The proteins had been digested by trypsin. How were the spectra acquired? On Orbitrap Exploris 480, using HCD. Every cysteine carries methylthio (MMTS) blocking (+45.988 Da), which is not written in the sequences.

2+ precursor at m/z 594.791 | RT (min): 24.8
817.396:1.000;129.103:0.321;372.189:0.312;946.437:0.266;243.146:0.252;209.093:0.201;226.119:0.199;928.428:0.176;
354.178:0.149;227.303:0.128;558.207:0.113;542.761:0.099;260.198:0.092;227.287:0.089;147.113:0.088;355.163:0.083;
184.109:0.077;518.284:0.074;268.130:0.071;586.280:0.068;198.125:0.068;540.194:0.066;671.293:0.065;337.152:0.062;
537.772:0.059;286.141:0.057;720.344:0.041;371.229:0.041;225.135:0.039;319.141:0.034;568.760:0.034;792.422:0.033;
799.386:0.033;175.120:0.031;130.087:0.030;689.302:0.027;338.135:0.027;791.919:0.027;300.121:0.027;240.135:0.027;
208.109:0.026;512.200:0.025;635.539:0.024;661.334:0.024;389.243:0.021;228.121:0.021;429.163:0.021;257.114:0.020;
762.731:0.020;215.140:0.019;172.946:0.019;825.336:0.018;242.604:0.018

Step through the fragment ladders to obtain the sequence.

The precursor sits at m/z 594.791 with charge 2+, so the neutral mass is 1187.567 Da.

y series, reading in from the C-terminus, initial value water plus a proton (19.018):
y1 147.113: +128.095 = K
y2 260.198: +113.085 = L/I
y3 389.243: +129.045 = E
y4 518.284: +129.041 = E
y6 720.344: +202.060 = a mass that would fit A + M, or D + S
y7 817.396: +97.052 = P
y8 946.437: +129.041 = E
From: last y ion; to: whole peptide (MH+); difference: 242.14 = a mass that would fit E + L/I, or K + N

b series, N-terminal residue first, counted from a proton (1.007):
b2 243.146: +242.139 = a mass that would fit E + L/I, or K + N
b3 372.189: +129.043 = E

Combined: [gap 242.139]EP[gap 202.060]EELK. These steps give only the mass of each gap. L stands for leucine or isoleucine, which have the same mass.

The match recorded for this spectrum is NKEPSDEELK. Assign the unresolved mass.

The gap of 242.139 is NK, calculated 242.138.
The gap of 202.060 is SD, calculated 202.059.
The peptide's calculated mass is 1187.567 Da.

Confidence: 0.99
Peaks accounted for: 147.113 y1, 260.198 y2, 389.243 y3, 518.284 y4, 720.344 y6, 817.396 y7, 946.437 y8, 537.772 y9^2, 243.146 b2, 372.189 b3, 129.103 y1-18, 130.087 y1-17, 371.229 y3-18, 799.386 y7-18, 928.428 y8-18, 225.135 b2-18, 226.119 b2-17, 354.178 b3-18, 355.163 b3-17, 586.280 parent-17^2, 300.121 internal-PSD, 429.163 internal-EPSD, 558.207 internal-PSDEE, 671.293 internal-PSDEEL